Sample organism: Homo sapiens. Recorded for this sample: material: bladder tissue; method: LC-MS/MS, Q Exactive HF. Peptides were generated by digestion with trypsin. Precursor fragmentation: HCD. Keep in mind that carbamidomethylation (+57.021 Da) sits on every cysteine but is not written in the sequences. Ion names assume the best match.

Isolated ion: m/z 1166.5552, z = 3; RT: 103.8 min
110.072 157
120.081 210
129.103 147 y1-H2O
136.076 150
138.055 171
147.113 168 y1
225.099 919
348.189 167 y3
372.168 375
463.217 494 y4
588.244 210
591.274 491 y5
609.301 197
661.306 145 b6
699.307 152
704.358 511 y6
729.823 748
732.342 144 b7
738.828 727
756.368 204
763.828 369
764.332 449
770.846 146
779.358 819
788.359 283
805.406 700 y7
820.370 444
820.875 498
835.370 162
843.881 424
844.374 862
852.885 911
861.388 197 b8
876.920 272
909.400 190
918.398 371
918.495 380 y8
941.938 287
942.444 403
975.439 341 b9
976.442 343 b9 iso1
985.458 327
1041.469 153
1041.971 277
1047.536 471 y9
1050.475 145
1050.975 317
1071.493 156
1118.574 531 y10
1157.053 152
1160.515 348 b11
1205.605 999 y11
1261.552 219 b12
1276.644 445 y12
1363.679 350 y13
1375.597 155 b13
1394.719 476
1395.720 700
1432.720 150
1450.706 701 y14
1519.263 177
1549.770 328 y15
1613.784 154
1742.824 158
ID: TPLMM(ox)AAENGQTNTVEMLVSSASAELTLQDNSK
Probability correct: 50%
Not ruled out: TPLM(ox)MAAENGQTNTVEMLVSSASAELTLQDNSK [45%]